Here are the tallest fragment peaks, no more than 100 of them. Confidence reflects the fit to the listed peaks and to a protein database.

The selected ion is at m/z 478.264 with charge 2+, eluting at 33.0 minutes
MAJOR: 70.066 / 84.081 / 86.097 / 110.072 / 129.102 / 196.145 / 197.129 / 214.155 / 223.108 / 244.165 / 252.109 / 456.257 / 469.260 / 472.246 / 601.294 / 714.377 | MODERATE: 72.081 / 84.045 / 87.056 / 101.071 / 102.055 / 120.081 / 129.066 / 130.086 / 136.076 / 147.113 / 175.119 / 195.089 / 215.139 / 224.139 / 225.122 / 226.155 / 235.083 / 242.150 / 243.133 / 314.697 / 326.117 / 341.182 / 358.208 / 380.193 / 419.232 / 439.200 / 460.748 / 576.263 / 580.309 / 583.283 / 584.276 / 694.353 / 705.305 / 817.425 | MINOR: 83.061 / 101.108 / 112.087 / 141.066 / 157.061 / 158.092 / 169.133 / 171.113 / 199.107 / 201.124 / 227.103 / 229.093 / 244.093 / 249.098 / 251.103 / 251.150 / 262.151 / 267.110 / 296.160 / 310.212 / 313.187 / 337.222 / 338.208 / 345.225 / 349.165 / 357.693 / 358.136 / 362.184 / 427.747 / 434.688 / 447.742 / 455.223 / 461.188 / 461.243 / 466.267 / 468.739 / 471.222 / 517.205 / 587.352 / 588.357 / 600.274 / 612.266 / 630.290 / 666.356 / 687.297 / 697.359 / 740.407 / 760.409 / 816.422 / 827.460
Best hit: QLLENNPK (99%)
Calculated mass: 954.5134 Da | Bonds covered: 6 of 7 | Protein match: Cobalamin synthesis protein/P47K family protein (PBR_0214, D8DV51) | Position in protein: 51-58 | Protein's organism: Segatella baroniae | Precursor neutral mass: 954.513 Da | Order not shown by the fragments: E4-N5
Explained peaks: 86.10 = imm. L/I, 469.26 = precursor-H2O++, 714.38 = y(6), 601.29 = y(5), 244.17 = y(2), 129.10 = y(1)-H2O, 214.16 = a(2), 84.08 = imm. K-NH3, 70.07 = imm. P, 224.14 = b(2)-H2O, 147.11 = y(1), 583.28 = y(5)-H2O, 84.05 = imm. E-H2O, 243.13 = int. LE, 694.35 = b(6)-H2O, 130.09 = y(1)-NH3, 226.16 = y(2)-H2O, 215.14 = int. LE-CO, 358.21 = y(3), 102.06 = imm. E, 242.15 = b(2), 225.12 = b(2)-NH3, 87.06 = imm. N, 101.07 = a(1), 341.18 = y(3)-NH3, 580.31 = b(5)-H2O, 455.22 = y(4)-NH3, 337.22 = b(3)-H2O, 471.22 = int. LENN, 357.69 = y(6)++, 466.27 = b(4)-H2O, 338.21 = b(3)-NH3, 101.11 = imm. K, 827.46 = y(7), 229.09 = int. NN, 244.09 = int. EN, 358.14 = int. ENN
Likely interfering peptide: HGGDLEGIR [z=2] - 175.12 = y(1), 195.09 = b(2), 252.11 = b(3), 345.23 = y(3), 587.35 = y(5), 816.42 = y(8)

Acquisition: The biological material was derived from Segatella baroniae B14. Protein extraction, SDS-PAGE, in-gel tryptic digest, STAGE tips; nano-LC (C18, 110 min gradient) on Q Exactive HF-X, label-free quantification with MaxQuant. Conditions of this sample: strain: B14; material: cells; medium: M2-B. The proteins were cleaved with trypsin. Note that fragmentation was by HCD.